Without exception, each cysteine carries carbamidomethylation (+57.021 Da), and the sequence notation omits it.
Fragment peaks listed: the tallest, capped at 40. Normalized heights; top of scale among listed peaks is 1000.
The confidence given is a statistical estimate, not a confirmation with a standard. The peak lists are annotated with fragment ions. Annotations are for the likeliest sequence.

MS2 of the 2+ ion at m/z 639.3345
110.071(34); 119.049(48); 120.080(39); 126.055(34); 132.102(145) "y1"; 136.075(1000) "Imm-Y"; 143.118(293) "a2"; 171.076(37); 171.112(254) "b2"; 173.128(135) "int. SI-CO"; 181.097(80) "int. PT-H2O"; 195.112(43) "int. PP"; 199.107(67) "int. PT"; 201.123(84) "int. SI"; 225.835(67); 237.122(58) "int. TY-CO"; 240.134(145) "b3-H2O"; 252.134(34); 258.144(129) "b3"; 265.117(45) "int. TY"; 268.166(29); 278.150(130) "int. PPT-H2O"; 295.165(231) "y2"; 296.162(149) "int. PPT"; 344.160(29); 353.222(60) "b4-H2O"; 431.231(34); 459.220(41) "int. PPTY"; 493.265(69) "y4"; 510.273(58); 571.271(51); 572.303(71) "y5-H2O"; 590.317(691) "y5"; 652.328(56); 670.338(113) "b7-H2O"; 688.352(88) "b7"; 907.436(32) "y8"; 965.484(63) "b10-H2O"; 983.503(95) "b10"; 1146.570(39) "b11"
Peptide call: AVSISTEPPTYL, probability 99%
Modifications: none
Precursor mass error: -0.5 ppm
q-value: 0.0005
Protein match: SWI/SNF-related matrix-associated actin-dependent regulator of chromatin subfamily B member 1 (SMARCB1, Q12824)
Residues: 109-120
Organism: Homo sapiens
Precursor neutral mass: 1276.654 Da
Termini: one end was not made by the enzyme
Stretches of unproven order: A1-V2, S5-E7, P9-T10

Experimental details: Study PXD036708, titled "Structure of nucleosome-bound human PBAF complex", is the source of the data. organism=Homo sapiens. Experimental condition: strain: Expi293F; material: purified recombinant PBAF complex bound to acetylated nucleosome; treatment: DSS cross-linking with ADP-BeF3. Cleavage enzyme: trypsin. Which instrument and fragmentation? Q Exactive and HCD.